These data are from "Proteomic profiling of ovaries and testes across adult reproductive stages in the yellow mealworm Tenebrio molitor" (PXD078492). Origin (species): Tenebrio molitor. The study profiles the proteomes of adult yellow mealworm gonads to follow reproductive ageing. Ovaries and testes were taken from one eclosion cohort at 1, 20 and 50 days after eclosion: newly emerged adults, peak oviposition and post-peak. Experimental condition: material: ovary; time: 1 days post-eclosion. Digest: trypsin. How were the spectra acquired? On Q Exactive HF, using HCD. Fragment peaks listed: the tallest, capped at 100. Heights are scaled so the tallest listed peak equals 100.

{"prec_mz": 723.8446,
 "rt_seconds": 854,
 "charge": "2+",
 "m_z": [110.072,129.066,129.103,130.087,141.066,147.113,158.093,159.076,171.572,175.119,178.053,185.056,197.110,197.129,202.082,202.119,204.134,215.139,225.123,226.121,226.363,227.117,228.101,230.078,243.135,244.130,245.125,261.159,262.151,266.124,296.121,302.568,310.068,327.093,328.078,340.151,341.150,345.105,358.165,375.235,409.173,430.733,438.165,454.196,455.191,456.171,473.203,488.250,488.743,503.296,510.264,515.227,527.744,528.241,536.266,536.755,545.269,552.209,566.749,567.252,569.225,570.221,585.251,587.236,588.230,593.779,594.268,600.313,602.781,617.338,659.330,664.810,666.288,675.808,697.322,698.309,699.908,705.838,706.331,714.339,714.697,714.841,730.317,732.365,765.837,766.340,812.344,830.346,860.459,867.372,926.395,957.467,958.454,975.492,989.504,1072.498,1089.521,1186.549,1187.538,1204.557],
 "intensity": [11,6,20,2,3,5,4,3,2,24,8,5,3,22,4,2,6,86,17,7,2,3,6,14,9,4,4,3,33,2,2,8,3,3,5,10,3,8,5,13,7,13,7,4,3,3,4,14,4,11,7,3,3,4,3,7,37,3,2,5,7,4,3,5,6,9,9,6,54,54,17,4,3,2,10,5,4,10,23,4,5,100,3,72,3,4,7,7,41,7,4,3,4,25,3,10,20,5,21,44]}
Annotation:
158.093 → y1-NH3+
175.119 → y1+
202.082 → int(DN-CO)
215.139 → a2+
225.123 → b2-H2O+
230.078 → int(DN)
243.135 → b2+
244.130 → int(DK)
245.125 → y2-NH3+
262.151 → y2+
340.151 → b3-H2O+
345.105 → int(DND)
358.165 → b3+
375.235 → y3+
430.733 → y7++
454.196 → b4-H2O+
473.203 → int(DNDK)
488.250 → y8++
503.296 → y4+
536.266 → y9-H2O++
536.755 → y9-NH3++
545.269 → y9++
569.225 → b5-H2O+
587.236 → b5+
593.779 → y10-H2O++
594.268 → y10-NH3++
600.313 → y5-NH3+
602.781 → y10++
617.338 → y5+
659.330 → y11++
697.322 → b6-H2O+
698.309 → b6-NH3+
714.841 → prec-H2O++
732.365 → y6+
812.344 → b7-H2O+
830.346 → b7+
860.459 → y7+
926.395 → b8-H2O+
957.467 → y8-H2O+
958.454 → y8-NH3+
975.492 → y8+
1072.498 → y9-NH3+
1089.521 → y9+
1186.549 → y10-H2O+
1187.538 → y10-NH3+
1204.557 → y10+
Leading candidate: EIDNDKDNQLSR
Chance of being right: 0.99
Modified residues: none
Molecular formula: C57H95N19O25
Cleavages seen: 11 of 11
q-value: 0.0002
Precursor neutral mass: 1445.675 Da
Residues the ladder does not order: none